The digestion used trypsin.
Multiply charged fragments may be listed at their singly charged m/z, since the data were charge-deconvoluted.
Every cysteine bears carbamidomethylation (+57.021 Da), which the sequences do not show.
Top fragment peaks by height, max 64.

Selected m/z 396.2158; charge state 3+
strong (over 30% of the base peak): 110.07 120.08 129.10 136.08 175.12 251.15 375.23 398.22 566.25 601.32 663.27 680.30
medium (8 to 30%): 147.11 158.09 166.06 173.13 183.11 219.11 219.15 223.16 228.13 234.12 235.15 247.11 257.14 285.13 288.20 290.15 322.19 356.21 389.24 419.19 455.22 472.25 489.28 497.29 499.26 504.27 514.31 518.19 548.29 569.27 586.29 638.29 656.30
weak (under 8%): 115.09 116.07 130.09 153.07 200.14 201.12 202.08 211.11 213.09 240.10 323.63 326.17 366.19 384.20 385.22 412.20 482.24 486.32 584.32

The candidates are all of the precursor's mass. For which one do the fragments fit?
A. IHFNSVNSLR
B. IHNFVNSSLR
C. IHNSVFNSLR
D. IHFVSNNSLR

D. b and y ions with a match: 6 for A, 4 for B, 5 for C and 8 for D.

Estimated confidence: 0.99
Identified fragments: {"110.07": "imm. H", "120.08": "imm. F", "158.09": "y1-NH3", "175.12": "y1", "223.16": "a2", "251.15": "b2", "288.20": "y2", "375.23": "y3", "384.20": "int(HFV)", "398.22": "b3", "472.25": "y4-NH3", "489.28": "y4", "497.29": "b4", "584.32": "b5", "586.29": "y5-NH3"}